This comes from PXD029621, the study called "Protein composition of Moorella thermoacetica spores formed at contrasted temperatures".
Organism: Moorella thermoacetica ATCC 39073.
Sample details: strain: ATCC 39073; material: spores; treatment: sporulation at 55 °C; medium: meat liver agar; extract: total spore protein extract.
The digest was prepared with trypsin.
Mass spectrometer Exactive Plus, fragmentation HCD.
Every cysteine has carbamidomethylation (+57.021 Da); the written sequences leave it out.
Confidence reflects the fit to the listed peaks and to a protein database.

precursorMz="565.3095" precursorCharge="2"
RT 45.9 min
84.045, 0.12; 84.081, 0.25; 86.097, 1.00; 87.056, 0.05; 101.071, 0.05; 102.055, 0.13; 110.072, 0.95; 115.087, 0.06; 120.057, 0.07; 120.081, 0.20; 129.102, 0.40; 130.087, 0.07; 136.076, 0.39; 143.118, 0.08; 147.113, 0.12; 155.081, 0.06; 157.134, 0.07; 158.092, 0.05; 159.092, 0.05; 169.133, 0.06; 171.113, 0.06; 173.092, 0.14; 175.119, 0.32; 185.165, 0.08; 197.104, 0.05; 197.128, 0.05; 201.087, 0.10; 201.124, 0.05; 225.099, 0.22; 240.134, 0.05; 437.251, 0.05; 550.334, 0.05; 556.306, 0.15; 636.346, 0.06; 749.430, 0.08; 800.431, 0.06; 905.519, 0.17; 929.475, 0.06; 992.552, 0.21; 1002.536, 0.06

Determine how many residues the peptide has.
Peptide length = 10 residues.

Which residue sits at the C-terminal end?
Arginine, i.e. R.

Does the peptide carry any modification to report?
None to report.

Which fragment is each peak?
86.10 → imm L/I
87.06 → imm N
110.07 → imm H
120.08 → imm F
158.09 → y1-NH3
175.12 → y1
197.10 → a2
201.12 → int. IS
225.10 → b2
556.31 → precursor-H2O++
636.35 → y5
749.43 → y6
905.52 → y8
992.55 → y9

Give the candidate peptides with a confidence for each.
HSGVISLFNR
Posterior probability: 0.99

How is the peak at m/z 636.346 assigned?
The ion at m/z 636.346 is y5, corresponding to the last 5 residues (SLFNR), charge 1+.

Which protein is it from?
HEPN domain-containing protein (Moth_1564, Q2RI66), residues 58 to 67; it is shared, with other genes numbering 1.

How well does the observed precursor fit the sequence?
A theoretical m/z of 565.3093 puts the error at +0.4 ppm.

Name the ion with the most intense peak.
At m/z 86.097 the ion is imm L/I, which denotes the immonium ion of leucine or isoleucine.